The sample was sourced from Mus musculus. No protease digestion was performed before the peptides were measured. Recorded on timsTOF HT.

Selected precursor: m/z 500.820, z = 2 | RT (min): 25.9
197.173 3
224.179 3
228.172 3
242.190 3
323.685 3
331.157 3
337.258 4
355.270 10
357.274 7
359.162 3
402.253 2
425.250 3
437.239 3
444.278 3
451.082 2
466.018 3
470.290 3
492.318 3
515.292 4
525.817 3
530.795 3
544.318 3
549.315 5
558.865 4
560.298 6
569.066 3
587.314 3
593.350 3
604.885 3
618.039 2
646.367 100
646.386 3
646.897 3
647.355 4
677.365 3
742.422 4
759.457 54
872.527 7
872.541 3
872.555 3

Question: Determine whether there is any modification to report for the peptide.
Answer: Nope.

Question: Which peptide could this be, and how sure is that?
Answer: KIIPFNRL (secure, 99%)

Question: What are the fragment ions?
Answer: [(646.367, "y5"), (759.457, "y6"), (355.270, "b3"), (549.315, "y4"), (742.422, "y6-NH3"), (337.258, "b3-H2O"), (224.179, "b2-H2O"), (323.685, "y5(2+)"), (872.541, "y7"), (242.190, "b2"), (402.253, "y3")]

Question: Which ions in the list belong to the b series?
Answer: b2 and b3.

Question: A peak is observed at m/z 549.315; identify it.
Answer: The peak at m/z 549.315 comes from y4, that is, the last 4 residues (FNRL), charge 1+.

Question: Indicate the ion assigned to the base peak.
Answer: m/z 646.367 is due to y5, that is, the last 5 residues (PFNRL), charge 1+.